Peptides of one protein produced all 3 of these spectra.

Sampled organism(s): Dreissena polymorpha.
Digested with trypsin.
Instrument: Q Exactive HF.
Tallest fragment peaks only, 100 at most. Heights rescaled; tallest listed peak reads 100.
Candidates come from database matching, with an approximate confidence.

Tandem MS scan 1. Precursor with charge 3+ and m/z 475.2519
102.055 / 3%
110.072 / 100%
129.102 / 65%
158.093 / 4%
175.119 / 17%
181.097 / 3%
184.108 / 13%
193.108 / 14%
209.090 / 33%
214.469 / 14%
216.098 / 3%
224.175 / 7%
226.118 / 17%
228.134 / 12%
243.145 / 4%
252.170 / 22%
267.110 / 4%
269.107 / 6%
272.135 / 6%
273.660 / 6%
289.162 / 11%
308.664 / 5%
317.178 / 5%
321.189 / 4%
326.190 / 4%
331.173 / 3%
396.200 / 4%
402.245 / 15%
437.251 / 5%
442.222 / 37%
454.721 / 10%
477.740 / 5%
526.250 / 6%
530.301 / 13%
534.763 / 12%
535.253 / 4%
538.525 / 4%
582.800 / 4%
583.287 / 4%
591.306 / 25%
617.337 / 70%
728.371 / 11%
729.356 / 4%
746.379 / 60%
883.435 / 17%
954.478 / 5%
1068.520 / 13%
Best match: NKLNAHESQLNR
Posterior probability: 99%
Interpreted peaks: 175.119 [y1]; 289.162 [y2]; 402.245 [y3]; 530.301 [y4]; 617.337 [y5]; 746.379 [y6]; 883.435 [y7]; 442.222 [y7²⁺]; 954.478 [y8]; 477.740 [y8²⁺]; 1068.520 [y9]; 534.763 [y9²⁺]; 591.306 [y10²⁺]; 243.145 [b2]; 158.093 [y1-NH3]; 272.135 [y2-NH3]; 728.371 [y6-H2O]; 729.356 [y6-NH3]; 526.250 [y9-NH3²⁺]; 226.118 [b2-NH3]; 331.173 [b6-NH3²⁺]; 216.098 [SQ internal]; 228.134 [LN internal]; 267.110 [HE internal]; 102.055 [imm(E)]; 110.072 [imm(H)]

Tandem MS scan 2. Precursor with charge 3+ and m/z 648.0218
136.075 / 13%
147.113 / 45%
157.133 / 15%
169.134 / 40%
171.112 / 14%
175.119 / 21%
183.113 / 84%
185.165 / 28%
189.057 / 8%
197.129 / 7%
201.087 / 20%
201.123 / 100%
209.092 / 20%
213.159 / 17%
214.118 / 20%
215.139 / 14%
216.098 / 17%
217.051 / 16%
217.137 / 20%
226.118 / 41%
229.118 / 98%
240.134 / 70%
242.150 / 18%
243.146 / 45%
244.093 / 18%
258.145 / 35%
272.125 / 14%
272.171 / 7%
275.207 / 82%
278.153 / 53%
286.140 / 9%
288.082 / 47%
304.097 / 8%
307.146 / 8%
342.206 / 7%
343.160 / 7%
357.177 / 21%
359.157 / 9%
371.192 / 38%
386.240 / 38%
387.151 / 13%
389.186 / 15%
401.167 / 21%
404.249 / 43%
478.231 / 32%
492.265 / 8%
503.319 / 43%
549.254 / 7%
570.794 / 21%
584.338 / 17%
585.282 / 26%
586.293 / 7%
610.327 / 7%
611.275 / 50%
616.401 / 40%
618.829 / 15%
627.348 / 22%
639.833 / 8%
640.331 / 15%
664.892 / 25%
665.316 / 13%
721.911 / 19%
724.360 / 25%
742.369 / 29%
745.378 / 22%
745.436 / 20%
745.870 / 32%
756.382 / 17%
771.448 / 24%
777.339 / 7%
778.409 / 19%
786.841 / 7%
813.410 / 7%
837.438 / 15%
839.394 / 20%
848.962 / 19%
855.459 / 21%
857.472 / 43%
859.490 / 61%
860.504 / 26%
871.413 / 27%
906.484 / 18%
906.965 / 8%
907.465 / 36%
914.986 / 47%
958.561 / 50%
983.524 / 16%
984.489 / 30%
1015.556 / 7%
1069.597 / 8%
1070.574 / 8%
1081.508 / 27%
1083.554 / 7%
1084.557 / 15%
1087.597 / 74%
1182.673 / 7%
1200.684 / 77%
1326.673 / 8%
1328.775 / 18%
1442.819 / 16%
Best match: LDGDVNKLEVNELVEKK
Posterior probability: 99%
Interpreted peaks: 147.113 [y1]; 275.207 [y2]; 404.249 [y3]; 503.319 [y4]; 616.401 [y5]; 745.436 [y6]; 859.490 [y7]; 958.561 [y8]; 1087.597 [y9]; 1200.684 [y10]; 1328.775 [y11]; 664.892 [y11²⁺]; 1442.819 [y12]; 721.911 [y12²⁺]; 771.448 [y13²⁺]; 857.472 [y15²⁺]; 914.986 [y16²⁺]; 610.327 [y16³⁺]; 229.118 [b2]; 286.140 [b3]; 401.167 [b4]; 742.369 [b7]; 855.459 [b8]; 984.489 [b9]; 386.240 [y3-H2O]; 1069.597 [y9-H2O]; 1070.574 [y9-NH3]; 1182.673 [y10-H2O]; 848.962 [y15-NH3²⁺]; 724.360 [b7-H2O]; 837.438 [b8-H2O]; 201.123 [a2]; 258.145 [a3]; 185.165 [LV-CO internal]; 213.159 [LV internal]; 214.118 [VN internal]; 216.098 [NE-CO internal]; 243.146 [NK internal]; 244.093 [NE internal]; 272.125 [GDV internal]; 288.082 [DGD internal]; 343.160 [EVN internal]; 357.177 [NEL internal]; 387.151 [DGDV internal]

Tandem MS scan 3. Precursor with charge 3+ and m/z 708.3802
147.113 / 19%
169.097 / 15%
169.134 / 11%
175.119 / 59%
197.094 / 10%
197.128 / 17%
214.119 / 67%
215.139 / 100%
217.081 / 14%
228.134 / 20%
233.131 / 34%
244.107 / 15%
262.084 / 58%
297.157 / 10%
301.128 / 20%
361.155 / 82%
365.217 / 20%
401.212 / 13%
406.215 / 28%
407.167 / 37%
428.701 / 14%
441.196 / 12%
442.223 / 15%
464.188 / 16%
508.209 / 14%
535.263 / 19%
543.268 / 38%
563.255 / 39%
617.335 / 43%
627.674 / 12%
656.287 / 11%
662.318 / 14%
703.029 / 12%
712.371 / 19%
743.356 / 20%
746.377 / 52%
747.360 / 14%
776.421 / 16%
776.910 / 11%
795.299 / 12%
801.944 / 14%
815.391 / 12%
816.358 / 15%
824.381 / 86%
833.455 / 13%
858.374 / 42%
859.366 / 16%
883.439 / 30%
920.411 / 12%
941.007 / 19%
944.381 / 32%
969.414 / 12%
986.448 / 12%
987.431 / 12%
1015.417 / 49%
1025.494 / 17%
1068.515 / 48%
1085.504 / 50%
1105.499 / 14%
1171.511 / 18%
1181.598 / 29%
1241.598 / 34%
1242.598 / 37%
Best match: EITDLKNKLNAHESQLNR
Posterior probability: 99%
Interpreted peaks: 175.119 [y1]; 617.335 [y5]; 746.377 [y6]; 883.439 [y7]; 442.223 [y7²⁺]; 1068.515 [y9]; 1181.598 [y10]; 712.371 [y12²⁺]; 776.421 [y13²⁺]; 941.007 [y16²⁺]; 441.196 [b4-H2O]; 215.139 [a2]
Probably co-isolated: VNM[Oxidation]IPGHDGVVQDAEHC[Carbamidomethyl]VK [z=3] - 147.113 [y1]; 214.119 [b2]; 361.155 [b3]; 406.215 [y3]; 543.268 [y4]; 858.374 [y7]; 1085.504 [y9]; 1241.598 [y11]

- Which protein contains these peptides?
  Fibrinogen C-terminal domain-containing protein (DPMN_186126, A0A9D4DLQ6).

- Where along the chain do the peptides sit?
  EITDLKNKLNAHESQLNR (87-104), NKLNAHESQLNR (93-104), LDGDVNKLEVNELVEKK (214-230).

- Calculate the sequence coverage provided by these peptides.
  Coverage by residue: 35 of 658 (5%).